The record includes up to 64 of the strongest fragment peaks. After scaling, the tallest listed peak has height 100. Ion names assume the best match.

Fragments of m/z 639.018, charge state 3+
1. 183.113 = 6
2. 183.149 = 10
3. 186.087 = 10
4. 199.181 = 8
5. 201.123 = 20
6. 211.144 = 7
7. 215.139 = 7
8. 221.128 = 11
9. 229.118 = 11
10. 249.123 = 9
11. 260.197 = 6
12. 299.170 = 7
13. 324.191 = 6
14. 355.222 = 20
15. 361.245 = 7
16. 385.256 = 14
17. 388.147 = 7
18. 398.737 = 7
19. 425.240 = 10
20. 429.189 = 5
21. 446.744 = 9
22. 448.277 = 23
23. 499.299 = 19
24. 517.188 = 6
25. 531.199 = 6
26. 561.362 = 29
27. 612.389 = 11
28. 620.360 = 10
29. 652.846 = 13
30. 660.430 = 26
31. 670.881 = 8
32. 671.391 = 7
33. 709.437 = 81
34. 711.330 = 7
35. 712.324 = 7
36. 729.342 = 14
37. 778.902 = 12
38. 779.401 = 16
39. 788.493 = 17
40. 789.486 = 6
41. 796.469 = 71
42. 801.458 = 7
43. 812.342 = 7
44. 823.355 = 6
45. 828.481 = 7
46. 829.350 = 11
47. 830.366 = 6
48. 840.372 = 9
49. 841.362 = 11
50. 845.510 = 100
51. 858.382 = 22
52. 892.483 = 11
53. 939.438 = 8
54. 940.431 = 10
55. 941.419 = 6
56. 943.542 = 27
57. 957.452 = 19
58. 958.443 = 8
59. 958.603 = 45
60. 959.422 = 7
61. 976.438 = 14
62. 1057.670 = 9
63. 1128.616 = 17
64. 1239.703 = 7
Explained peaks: 260.197: y2; 361.245: y3; 448.277: y4; 561.362: y5; 660.430: y6; 788.493: y7; 845.510: y8; 958.603: y9; 1057.670: y10; 229.118: b2; 729.342: b7; 858.382: b8; 957.452: b9; 828.481: y8-17; 324.191: b3-18; 425.240: b4-18; 711.330: b7-18; 840.372: b8-18; 841.362: b8-17; 939.438: b9-18; 940.431: b9-17; 201.123: a2; 186.087: internal GQ; 215.139: internal LT; 299.170: internal IGQ; 388.147: internal TGND
Match: EVLTGNDEVIGQVLSTLK (almost certain, 99%)
Chemical formula: C83H143N21O30
Matched intensity: 46%
Backbone bonds with an ion: 11 of 17
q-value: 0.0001
Protein match: V-type proton ATPase subunit S1 (ATP6AP1, Q15904)
Organism: Homo sapiens
Observed mass: 1914.032 Da

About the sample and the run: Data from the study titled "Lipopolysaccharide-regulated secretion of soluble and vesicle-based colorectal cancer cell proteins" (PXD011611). The sample was sourced from Homo sapiens. Sample conditions: health: colorectal cancer. Digestion of the proteins employed trypsin. MS instrument: Q Exactive | fragmentation: HCD.